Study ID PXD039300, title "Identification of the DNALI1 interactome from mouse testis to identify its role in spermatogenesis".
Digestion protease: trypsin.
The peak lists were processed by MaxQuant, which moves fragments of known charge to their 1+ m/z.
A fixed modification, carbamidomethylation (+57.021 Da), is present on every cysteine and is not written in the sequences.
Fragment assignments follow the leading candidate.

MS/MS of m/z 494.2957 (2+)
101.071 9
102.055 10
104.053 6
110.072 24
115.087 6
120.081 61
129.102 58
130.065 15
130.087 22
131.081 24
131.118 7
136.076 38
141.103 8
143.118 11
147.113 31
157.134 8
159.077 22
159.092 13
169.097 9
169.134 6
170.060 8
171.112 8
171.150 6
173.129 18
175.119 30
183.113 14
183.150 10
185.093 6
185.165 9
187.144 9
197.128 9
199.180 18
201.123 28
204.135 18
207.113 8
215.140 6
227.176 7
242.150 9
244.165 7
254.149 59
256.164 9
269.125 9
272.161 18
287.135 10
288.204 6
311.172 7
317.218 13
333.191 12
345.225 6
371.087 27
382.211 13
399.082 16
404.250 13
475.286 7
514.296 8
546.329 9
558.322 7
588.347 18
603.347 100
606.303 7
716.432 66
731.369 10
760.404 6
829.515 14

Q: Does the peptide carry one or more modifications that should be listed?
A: No modification to report.

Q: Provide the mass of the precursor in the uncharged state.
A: The value is 986.577 Da, the product of (m/z − 1.00728) and 2.

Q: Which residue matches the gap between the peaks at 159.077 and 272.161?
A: Peak-to-peak difference 113.084; matches leucine or isoleucine (L/I), residue mass 113.084.

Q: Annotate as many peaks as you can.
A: 147.113 [y1 +K], 204.135 [y2 +G], 317.218 [y3 +I], 404.250 [y4 +S], 475.286 [y5 +A], 546.329 [y6 +A], 603.347 [y7 +G], 716.432 [y8 +L], 829.515 [y9 +I], 159.077 [b2 +AS], 272.161 [b3 +I], 129.102 [y1-H2O], 130.087 [y1-NH3], 254.149 [b3-H2O], 131.081 [a2], 244.165 [a3], 242.150 [internal-LGA], 287.135 [internal-GAAS]

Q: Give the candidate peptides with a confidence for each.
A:
- ASILGAASIGK, probability 99%